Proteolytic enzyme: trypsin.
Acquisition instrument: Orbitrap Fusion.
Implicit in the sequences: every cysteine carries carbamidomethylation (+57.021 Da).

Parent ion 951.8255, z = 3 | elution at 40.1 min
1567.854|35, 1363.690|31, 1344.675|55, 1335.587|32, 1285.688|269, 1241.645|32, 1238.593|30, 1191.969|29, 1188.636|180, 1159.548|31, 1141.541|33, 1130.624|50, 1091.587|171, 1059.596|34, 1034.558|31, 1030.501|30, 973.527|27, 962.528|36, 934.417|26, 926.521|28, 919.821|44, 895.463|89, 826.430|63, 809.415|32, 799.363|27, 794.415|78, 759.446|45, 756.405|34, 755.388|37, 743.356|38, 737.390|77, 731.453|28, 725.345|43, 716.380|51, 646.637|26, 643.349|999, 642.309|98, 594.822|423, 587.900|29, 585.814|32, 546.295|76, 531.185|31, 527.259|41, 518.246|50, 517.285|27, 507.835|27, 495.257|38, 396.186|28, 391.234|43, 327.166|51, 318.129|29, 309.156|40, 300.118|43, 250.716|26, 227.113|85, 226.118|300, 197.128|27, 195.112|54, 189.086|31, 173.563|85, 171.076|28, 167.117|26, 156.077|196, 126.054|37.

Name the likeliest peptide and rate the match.
TSELSPQTSVELAPQPPPVTGPIGSGVAH (confident)

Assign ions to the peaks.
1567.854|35 n/a, 1363.690|31 n/a, 1344.675|55 n/a, 1335.587|32 n/a, 1285.688|269 y14, 1241.645|32 n/a, 1238.593|30 n/a, 1191.969|29 n/a, 1188.636|180 y13, 1159.548|31 b11, 1141.541|33 b11-H2O, 1130.624|50 n/a, 1091.587|171 y12, 1059.596|34 n/a, 1034.558|31 n/a, 1030.501|30 b10, 973.527|27 n/a, 962.528|36 n/a, 934.417|26 n/a, 926.521|28 n/a, 919.821|44 n/a, 895.463|89 y10, 826.430|63 n/a, 809.415|32 n/a, 799.363|27 n/a, 794.415|78 y9, 759.446|45 n/a, 756.405|34 n/a, 755.388|37 n/a, 743.356|38 b7, 737.390|77 y8, 731.453|28 n/a, 725.345|43 b7-H2O, 716.380|51 n/a, 646.637|26 n/a, 643.349|999 y14 2+, 642.309|98 PQTSVE internal, 594.822|423 y13 2+, 587.900|29 n/a, 585.814|32 y13-H2O 2+, 546.295|76 y12 2+, 531.185|31 n/a, 527.259|41 y6, 518.246|50 b5, 517.285|27 n/a, 507.835|27 n/a, 495.257|38 n/a, 396.186|28 n/a, 391.234|43 PPPV internal, 327.166|51 PQT internal, 318.129|29 b3, 309.156|40 PQT-H2O internal, 300.118|43 b3-H2O, 250.716|26 n/a, 227.113|85 y2, 226.118|300 PQ internal, 197.128|27 PV internal, 195.112|54 PP internal, 189.086|31 b2, 173.563|85 n/a, 171.076|28 b2-H2O, 167.117|26 PP-CO internal, 156.077|196 y1, 126.054|37 n/a.

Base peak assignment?
The annotation at m/z 643.349 is y14 2+, which stands for the last 14 residues (PPPVTGPIGSGVAH), charge 2+.

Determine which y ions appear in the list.
y1, y2, y6, y8, y9, y10, y12, y13 and y14.

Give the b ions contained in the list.
b2, b3, b5, b7, b10 and b11.